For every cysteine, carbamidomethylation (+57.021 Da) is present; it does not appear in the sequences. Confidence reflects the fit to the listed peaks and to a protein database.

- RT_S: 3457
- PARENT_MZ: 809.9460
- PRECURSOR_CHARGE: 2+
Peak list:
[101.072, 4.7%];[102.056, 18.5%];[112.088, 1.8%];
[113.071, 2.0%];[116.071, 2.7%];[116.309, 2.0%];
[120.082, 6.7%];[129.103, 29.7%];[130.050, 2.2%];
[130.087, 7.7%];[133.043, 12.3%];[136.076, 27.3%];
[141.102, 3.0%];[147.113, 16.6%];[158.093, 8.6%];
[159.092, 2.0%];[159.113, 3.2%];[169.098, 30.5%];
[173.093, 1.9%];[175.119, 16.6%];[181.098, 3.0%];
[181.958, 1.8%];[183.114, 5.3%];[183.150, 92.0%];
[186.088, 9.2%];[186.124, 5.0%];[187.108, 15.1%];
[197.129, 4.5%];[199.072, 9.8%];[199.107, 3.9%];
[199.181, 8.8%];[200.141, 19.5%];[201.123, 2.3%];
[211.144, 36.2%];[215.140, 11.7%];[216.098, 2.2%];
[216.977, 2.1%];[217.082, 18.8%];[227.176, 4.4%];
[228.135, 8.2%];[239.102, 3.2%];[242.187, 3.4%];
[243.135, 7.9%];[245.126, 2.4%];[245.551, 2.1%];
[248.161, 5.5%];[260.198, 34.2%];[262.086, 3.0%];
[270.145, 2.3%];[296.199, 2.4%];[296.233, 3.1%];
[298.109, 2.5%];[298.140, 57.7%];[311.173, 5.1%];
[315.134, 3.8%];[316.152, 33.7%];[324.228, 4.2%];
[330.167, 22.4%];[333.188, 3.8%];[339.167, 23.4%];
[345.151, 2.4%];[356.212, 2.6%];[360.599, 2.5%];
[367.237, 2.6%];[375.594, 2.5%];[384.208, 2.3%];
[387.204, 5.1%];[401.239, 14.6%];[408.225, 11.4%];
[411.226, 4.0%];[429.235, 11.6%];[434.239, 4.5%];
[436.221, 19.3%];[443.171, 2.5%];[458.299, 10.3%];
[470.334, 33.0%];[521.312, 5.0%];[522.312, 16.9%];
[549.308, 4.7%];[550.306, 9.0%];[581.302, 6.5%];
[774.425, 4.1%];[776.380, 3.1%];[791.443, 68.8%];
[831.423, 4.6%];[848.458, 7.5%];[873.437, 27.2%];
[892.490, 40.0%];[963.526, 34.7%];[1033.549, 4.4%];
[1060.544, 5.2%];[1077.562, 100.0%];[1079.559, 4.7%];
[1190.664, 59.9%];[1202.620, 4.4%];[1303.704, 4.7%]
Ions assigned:
1077.562: y10
183.150: int(PI-CO)
791.443: y7
1190.664: y11
298.140: b3-H2O
892.490: y8
211.144: int(PI)
963.526: y9
316.152: b3
169.098: b2-H2O
330.167: int(SEI)
200.141: int(IN-CO)
217.082: int(SE)
102.056: imm(E)
175.119: y1
187.108: b2
401.239: a4
215.140: int(EI-CO)
429.235: b4
199.072: int(SE-H2O)
186.088: int(NA)
199.181: int(II-CO)
158.093: y1-NH3
228.135: int(IN)
243.135: int(EI)
120.082: imm(F)
581.302: y5
1060.544: y10-NH3
434.239: y4
227.176: int(II)
774.425: y7-NH3
411.226: b4-H2O
199.107: int(TP)
333.188: y3
159.113: a2
181.098: int(TP-H2O)
245.126: y2-NH3
270.145: int(ATP)
173.093: int(AT)
112.088: imm(R-NH3)
Proposed peptide: VSEIINATPIFTASR (confidence 99%)
Elemental formula: C72H119N19O23; Calculated mass: 1617.8726 Da; Precursor error: +3.0 ppm; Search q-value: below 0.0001; From protein: Threonine ammonia-lyase (ilvA, A0A0B7GW96); Residues: 14-28; Neutral mass: 1617.877 Da; Order not fixed by the main ion series: V1-S2, P9-I10, A13-S14

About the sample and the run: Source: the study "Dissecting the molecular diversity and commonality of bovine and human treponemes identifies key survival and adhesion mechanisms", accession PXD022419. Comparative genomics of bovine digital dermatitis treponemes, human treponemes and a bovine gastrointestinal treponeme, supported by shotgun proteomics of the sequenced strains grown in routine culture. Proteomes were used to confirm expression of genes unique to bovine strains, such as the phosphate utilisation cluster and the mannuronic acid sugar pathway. Recorded for this sample: material: cell pellet. Cleavage enzyme: trypsin. Measured on Q Exactive.